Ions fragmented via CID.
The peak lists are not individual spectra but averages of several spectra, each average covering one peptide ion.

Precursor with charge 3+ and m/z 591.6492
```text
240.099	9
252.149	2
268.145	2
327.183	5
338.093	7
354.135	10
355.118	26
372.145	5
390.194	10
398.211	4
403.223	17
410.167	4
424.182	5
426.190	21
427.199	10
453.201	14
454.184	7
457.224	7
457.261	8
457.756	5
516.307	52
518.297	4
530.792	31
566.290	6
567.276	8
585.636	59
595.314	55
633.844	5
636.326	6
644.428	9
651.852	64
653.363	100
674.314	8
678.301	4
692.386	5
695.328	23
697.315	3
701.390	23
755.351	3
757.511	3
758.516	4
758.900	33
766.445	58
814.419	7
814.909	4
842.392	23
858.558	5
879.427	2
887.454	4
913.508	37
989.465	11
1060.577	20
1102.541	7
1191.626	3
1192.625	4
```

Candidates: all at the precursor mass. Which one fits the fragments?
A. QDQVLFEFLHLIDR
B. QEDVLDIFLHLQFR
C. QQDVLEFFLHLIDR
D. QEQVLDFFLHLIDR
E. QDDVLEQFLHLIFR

Selected: C, QQDVLEFFLHLIDR. Matching b and y ions: 11 for A, 0 for B, 14 for C, 9 for D and 0 for E.

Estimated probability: 0.99
Assignments: 327.18 [y5^2]; 354.14 [b3-H2O]; 355.12 [b3-NH3]; 372.15 [b3]; 390.19 [int. LEF]; 398.21 [int. FLH]; 403.22 [y3]; 424.18 [int. EFF]; 453.20 [b4-H2O]; 454.18 [b4-NH3]; 457.22 [int. DVLE]; 457.26 [y7^2]; 457.76 [y7^2 isotope]; 516.31 [y4]; 530.79 [y8^2]; 566.29 [b5-H2O]; 567.28 [b5-NH3]; 585.64 [parent-H2O^3]; 595.31 [y9^2]; 651.85 [y10^2]; 653.36 [y5]; 692.39 [y11-H2O^2]; 695.33 [b6-H2O]; 701.39 [y11^2]; 758.90 [y12^2]; 766.45 [y6]; 814.42 [y13-NH3^2]; 814.91 [y13-NH3^2 isotope]; 842.39 [b7-H2O]; 913.51 [y7]; 989.47 [b8-H2O]; 1060.58 [y8]; 1102.54 [b9-H2O]